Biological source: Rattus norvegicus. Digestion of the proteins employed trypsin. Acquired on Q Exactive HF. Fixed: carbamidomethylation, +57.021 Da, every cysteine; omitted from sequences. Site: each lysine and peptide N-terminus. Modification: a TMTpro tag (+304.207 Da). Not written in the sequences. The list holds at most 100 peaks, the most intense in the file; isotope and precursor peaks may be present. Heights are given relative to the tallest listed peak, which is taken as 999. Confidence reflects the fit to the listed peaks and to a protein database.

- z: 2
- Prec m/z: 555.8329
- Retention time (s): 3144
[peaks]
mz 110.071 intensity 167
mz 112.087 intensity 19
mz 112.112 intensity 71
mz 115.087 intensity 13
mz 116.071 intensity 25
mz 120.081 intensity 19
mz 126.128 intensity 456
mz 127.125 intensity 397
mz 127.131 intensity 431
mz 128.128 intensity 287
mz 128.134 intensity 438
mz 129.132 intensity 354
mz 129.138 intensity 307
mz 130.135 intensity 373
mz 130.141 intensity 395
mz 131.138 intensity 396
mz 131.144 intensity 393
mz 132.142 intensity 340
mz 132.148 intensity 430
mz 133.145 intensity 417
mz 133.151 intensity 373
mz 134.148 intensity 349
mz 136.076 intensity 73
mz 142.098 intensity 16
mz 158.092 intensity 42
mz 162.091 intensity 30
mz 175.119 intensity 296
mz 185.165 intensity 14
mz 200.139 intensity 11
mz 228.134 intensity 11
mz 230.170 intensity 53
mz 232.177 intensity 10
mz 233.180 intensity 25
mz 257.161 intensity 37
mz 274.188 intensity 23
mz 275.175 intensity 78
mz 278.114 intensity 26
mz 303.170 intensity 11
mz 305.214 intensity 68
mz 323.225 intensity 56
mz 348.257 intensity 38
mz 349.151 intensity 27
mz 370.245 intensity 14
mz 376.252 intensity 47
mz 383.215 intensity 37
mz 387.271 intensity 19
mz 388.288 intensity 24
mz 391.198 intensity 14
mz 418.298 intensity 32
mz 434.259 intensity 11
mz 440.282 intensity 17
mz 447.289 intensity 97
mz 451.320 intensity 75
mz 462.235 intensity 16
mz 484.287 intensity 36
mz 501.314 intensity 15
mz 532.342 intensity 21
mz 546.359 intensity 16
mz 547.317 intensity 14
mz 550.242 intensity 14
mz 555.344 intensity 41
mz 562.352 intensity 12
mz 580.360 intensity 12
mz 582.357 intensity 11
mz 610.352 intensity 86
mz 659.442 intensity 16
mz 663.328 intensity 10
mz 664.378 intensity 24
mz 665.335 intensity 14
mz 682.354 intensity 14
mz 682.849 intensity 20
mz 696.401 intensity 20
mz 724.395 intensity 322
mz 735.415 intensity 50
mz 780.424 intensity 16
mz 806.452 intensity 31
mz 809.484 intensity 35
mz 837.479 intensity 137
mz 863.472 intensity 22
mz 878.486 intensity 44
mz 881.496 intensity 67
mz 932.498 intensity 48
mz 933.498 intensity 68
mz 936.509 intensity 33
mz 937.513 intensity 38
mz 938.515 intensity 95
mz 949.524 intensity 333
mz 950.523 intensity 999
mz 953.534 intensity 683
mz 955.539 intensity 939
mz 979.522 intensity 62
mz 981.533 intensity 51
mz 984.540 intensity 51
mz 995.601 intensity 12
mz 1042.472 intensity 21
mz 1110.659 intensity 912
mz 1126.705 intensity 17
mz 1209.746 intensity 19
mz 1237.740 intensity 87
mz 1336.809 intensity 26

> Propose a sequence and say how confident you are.
* AAYNLVR, 0.99

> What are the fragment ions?
175.119 is y1; 274.188 is y2; 387.271 is y3; 501.314 is y4; 664.378 is y5; 735.415 is y6; 376.252 is b1; 447.289 is b2; 610.352 is b3; 724.395 is b4; 837.479 is b5; 158.092 is y1-17; 257.161 is y2-17; 370.245 is y3-17; 484.287 is y4-17; 348.257 is a1; 582.357 is a3; 696.401 is a4; 809.484 is a5; 547.317 is precursor-17(2+); 1110.659 is precursor; 112.087 is imm R-17; 136.076 is imm Y; 305.214 is tag ion; 126.128 is tag reporter; 127.125 is tag reporter; 127.131 is tag reporter; 128.128 is tag reporter; 128.134 is tag reporter; 129.132 is tag reporter; 129.138 is tag reporter; 130.135 is tag reporter; 130.141 is tag reporter; 131.138 is tag reporter; 131.144 is tag reporter; 132.142 is tag reporter; 132.148 is tag reporter; 133.145 is tag reporter; 133.151 is tag reporter; 134.148 is tag reporter

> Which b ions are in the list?
b1, b2, b3, b4 and b5.

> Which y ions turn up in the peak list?
y1, y2, y3, y4, y5 and y6.

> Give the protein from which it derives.
Coactosin-like protein (Cotl1, B0BNA5), residues 12 to 18.

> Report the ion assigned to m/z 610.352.
Peak at m/z 610.352, assigned b3: the first 3 residues (AAY), charge 1+.